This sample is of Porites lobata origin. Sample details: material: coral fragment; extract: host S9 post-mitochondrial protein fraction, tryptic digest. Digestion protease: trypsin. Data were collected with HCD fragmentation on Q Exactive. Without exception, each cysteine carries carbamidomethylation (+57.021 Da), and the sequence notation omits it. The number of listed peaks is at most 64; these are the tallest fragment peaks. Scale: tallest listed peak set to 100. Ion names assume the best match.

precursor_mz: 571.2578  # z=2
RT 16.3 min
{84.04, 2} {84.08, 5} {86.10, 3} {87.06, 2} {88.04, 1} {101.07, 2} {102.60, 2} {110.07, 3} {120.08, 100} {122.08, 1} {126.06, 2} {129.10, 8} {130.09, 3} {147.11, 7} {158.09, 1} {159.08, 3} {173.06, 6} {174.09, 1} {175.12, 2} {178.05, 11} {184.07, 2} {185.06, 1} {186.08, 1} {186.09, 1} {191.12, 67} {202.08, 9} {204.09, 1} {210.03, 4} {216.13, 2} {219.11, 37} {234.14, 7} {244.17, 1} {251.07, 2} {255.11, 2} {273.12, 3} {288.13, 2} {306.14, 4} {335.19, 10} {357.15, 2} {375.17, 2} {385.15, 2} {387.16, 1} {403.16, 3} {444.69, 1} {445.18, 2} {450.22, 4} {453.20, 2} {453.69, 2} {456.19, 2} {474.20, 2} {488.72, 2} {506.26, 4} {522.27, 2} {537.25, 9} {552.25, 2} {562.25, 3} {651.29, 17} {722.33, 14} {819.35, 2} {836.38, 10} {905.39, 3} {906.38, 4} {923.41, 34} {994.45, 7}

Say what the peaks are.
147.11 y1
234.14 y2
335.19 y3
450.22 y4
537.25 y5
651.29 y6
722.33 y7
836.38 y8
923.41 y9
994.45 y10
219.11 b2
306.14 b3
129.10 y1-H2O
130.09 y1-NH3
216.13 y2-H2O
819.35 y8-NH3
905.39 y9-H2O
906.38 y9-NH3
453.20 y9-H2O^2
453.69 y9-NH3^2
488.72 y10-H2O^2
288.13 b3-H2O
403.16 b4-NH3
474.20 b5-NH3
191.12 a2
562.25 p-H2O^2
158.09 int(NA-CO)
159.08 int(AS)
174.09 int(SN-CO)
184.07 int(SN-H2O)
186.09 int(NA)
202.08 int(SN)
255.11 int(ASN-H2O)
273.12 int(ASN)
387.16 int(SNAN)
84.08 immonium K-NH3
87.06 immonium N
88.04 immonium D
120.08 immonium F

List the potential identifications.
FASNANSDTSK - confident, 99%

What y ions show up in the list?
y1, y2, y3, y4, y5, y6, y7, y8, y9 and y10.

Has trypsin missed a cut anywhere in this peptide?
The peptide contains none.